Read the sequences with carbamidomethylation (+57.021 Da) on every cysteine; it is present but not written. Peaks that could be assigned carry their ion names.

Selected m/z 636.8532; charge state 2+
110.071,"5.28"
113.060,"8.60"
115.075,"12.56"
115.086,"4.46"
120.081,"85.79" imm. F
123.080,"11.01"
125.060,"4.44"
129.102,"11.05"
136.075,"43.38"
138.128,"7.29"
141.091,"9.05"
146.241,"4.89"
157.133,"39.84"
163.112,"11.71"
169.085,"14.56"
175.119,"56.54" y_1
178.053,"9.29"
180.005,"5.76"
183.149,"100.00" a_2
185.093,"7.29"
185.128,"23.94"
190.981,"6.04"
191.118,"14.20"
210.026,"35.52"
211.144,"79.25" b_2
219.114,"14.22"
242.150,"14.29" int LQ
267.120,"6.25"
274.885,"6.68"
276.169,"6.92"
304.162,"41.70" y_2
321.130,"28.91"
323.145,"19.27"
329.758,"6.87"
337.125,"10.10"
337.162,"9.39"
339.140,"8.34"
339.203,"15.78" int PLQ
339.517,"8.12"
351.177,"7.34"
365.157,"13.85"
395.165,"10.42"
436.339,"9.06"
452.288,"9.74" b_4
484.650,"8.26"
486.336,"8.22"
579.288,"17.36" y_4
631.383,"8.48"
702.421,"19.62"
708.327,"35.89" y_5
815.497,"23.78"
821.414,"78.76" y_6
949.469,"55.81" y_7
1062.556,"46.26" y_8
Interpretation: LPLQIEQFER
Certainty: very high, 99%
PTMs: none | Elemental formula: C58H93N15O17 | Monoisotopic mass: 1271.6874 Da | Error: +3.5 ppm | Intensity explained: 55% | Cleavages seen: 7 of 9 | Organism: Synechococcus elongatus | Observed mass: 1271.692 Da

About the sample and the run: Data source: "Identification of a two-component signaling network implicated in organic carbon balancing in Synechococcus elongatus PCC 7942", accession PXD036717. In terms of species, the sample is from Synechococcus elongatus PCC 7942 = FACHB-805. Sample details: strain: PCC 7942; material: cells; genotype: sucrose export strain (CscB-SPS); extract: streptavidin-enriched biotinylated proteins; comparison: RpaA-APEX2 bait versus parent strain without fusion. The peptides result from digestion with trypsin. Data were collected on Q Exactive. The peak lists were processed by MaxQuant, which moves fragments of known charge to their 1+ m/z.